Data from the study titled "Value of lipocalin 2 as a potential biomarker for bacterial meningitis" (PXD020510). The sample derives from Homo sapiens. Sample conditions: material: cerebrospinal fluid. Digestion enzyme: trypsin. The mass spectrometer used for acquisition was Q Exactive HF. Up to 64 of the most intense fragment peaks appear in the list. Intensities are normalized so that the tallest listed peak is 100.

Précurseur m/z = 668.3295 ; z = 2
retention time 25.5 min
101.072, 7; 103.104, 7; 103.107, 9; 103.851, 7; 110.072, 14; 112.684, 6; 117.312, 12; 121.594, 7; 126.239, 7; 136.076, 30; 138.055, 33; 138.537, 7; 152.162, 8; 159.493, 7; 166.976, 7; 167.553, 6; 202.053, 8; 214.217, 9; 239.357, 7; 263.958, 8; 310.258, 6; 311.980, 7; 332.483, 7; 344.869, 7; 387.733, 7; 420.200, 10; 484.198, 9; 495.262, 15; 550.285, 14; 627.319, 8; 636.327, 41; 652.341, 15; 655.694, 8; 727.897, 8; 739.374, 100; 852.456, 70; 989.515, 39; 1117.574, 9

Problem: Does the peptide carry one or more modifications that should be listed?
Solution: Yes, the peptide bears oxidation on M2.

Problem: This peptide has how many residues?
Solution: Peptide length = 11 residues.

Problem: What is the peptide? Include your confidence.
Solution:
1) AM[+15.9949]QHISYLNSR (99%)

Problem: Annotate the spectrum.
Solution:
m/z 652.341: y5
m/z 739.374: y6
m/z 852.456: y7
m/z 989.515: y8
m/z 495.262: y8++
m/z 1117.574: y9
m/z 484.198: b4
m/z 550.285: y9-H2O++
m/z 420.200: b4-CH4SO
m/z 636.327: p-CH4SO++
m/z 101.072: imm. Q
m/z 110.072: imm. H
m/z 136.076: imm. Y

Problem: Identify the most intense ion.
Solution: The peak at m/z 739.374 is the ion y6, which here means the last 6 residues (SYLNSR), charge 1+.